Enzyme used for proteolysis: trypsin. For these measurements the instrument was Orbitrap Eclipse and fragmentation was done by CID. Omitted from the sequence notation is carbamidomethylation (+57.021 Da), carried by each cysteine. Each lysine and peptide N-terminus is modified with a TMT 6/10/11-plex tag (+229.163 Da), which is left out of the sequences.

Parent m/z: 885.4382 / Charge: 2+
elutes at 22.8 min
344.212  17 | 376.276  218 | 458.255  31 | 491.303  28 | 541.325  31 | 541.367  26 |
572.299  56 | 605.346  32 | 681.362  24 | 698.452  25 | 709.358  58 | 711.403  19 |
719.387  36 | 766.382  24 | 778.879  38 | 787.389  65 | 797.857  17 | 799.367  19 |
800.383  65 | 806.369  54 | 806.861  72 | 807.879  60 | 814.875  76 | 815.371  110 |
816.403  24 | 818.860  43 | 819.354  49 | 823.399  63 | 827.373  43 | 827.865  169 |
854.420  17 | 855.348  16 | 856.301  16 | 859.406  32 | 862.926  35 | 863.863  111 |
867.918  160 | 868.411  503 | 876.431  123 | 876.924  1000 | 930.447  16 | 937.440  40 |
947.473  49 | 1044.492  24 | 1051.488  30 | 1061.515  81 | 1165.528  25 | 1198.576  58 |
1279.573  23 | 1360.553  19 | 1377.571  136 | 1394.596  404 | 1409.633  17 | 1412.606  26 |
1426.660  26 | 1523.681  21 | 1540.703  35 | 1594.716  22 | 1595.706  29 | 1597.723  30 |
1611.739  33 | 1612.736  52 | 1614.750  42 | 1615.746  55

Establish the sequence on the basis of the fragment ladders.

Precursor: m/z 885.4382; charge: 2+; neutral mass: 1768.862 Da.

Beginning at water plus a proton (19.018), read the y ions from the C-terminus:
y1 376.276: +357.258 = K(+229.16)
y2 491.303: +115.027 = D
y3 605.346: +114.043 = N
y4 719.387: +114.041 = N
y6 947.473: +228.086 = maybe M + P, or N + N; order not shown
y7 1061.515: +114.042 = N
y8 1198.576: +137.061 = H
y10 1426.660: +228.084 = maybe M + P, or N + N; order not shown
Gap from the last y ion to MH+: 343.21 = N with the terminal +229.16

Reading from the N-terminal end, the b series starts at a proton (1.007):
b1 344.212: +343.205 = N with the terminal +229.16
b2 458.255: +114.043 = N
b3 572.299: +114.044 = N
b4 709.358: +137.059 = H
b5 823.399: +114.041 = N
b6 937.440: +114.041 = N
b7 1051.488: +114.048 = N
b8 1165.528: +114.040 = N
b9 1279.573: +114.045 = N
b10 1394.596: +115.023 = D
MH+ - H2O - last b ion: 357.26 = K(+229.16)

The match is the peptide NNNHNNNNNDK. Its calculated mass is 1768.861 Da.

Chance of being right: 99%
Matched peaks: precursor-NH3++ (876.924), b10 (1394.596), y1 (376.276), b10-NH3 (1377.571), precursor-H2O++ (876.431), y7 (1061.515), b5 (823.399), y8 (1198.576), b4 (709.358), b3 (572.299), b5-NH3 (806.369), y6 (947.473), b6 (937.440), y4 (719.387), y3 (605.346), b2 (458.255), b7 (1051.488), y2 (491.303), y10 (1426.660), b8 (1165.528), y5-NH3 (816.403), y7-NH3 (1044.492), a4 (681.362), b9 (1279.573), y10-NH3 (1409.633), b1 (344.212), y6-NH3 (930.447)